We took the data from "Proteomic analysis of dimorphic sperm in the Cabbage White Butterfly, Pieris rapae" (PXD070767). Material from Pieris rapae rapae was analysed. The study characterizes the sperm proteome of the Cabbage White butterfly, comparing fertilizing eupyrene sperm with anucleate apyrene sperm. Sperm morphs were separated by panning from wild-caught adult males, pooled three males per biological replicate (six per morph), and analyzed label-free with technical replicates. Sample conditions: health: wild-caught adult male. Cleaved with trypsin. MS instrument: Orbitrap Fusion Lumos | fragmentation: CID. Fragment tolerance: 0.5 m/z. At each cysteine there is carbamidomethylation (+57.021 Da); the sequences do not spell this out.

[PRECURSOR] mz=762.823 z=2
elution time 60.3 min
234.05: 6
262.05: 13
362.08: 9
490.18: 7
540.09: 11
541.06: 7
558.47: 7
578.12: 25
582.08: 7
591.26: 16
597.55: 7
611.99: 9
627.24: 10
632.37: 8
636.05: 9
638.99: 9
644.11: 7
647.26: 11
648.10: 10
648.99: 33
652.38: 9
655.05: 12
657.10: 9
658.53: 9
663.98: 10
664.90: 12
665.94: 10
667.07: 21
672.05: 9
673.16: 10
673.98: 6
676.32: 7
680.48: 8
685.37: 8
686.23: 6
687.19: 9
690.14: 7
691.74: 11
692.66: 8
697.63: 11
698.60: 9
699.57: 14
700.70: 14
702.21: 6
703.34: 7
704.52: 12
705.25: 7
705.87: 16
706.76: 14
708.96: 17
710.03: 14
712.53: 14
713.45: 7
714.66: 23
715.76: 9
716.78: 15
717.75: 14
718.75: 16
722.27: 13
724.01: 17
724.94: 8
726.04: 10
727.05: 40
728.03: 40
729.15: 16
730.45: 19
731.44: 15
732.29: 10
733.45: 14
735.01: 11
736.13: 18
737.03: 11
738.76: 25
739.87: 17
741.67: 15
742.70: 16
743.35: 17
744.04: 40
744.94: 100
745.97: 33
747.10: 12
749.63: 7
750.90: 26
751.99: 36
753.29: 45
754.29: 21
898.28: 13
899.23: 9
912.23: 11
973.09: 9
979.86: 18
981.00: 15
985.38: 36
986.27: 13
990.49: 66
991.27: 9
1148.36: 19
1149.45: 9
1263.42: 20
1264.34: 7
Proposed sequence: NFDYSFCTQGASK [0.90]
Mods: only the fixed ones; Monoisotopic mass: 1523.6351 Da; Cleavages seen: 8 of 12; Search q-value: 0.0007; Protein: Peptidase M14 domain-containing protein (PMACD_LOCUS8454, A0A821SYB5); Location: 193-205; Precursor neutral mass: 1523.631 Da; Order taken from the database: F6-C7, G10-K13
Ion assignments: [(985.38, "y(9)"), (1263.42, "y(11)"), (1148.36, "y(10)"), (705.87, "y(12)++"), (591.26, "y(6)"), (986.27, "y(9) isotope"), (898.28, "y(8)"), (262.05, "b(2)"), (540.09, "b(4)"), (627.24, "b(5)"), (899.23, "y(8) isotope"), (362.08, "y(4)"), (1149.45, "y(10) isotope"), (632.37, "y(11)++"), (1264.34, "y(11) isotope"), (490.18, "y(5)")]